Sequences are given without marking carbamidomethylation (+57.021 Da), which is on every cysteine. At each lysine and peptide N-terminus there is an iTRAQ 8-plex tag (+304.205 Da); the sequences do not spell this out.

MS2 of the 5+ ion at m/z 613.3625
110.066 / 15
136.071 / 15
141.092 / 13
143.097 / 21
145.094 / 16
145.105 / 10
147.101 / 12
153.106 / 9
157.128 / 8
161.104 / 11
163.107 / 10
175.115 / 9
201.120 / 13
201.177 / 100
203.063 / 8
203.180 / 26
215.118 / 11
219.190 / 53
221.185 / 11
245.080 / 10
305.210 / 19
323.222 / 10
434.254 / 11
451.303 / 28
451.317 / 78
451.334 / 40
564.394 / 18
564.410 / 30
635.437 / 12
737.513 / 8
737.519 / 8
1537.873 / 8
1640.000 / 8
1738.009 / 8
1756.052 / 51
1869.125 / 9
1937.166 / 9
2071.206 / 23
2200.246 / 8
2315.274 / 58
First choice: KKVENEDLSDEDLALK
Reliability: 0.99
Competing matches: none found
PTMs: only the fixed ones; Calculated monoisotopic mass: 3061.7582 Da; Precursor mass error: +5.8 ppm; Cleavages seen: 9 of 15; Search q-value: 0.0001; Taxon: Arachis hypogaea; Observed mass: 3061.776 Da; Residues the ladder does not order: K2-D7, S9-D10
Explained peaks: {"451.32": "y1+", "564.41": "y2+", "635.44": "y3+", "737.51": "b1+", "1738.01": "b7-H2O+", "1756.05": "b7+", "1869.13": "b8+", "2071.21": "b10+", "2200.25": "b11+", "2315.27": "b12+"}

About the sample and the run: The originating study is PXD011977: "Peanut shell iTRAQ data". This one is from Arachis hypogaea. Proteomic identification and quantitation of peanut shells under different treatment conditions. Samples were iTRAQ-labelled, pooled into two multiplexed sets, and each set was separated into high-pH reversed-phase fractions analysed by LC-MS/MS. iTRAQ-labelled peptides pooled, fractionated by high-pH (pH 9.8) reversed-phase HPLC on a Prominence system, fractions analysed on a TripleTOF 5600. Sample details: run type: fraction series; material: shell; extract: high-pH reversed-phase peptide fraction; itraq channels: mixed treatment conditions. The protease here was trypsin. Acquired on TripleTOF 5600.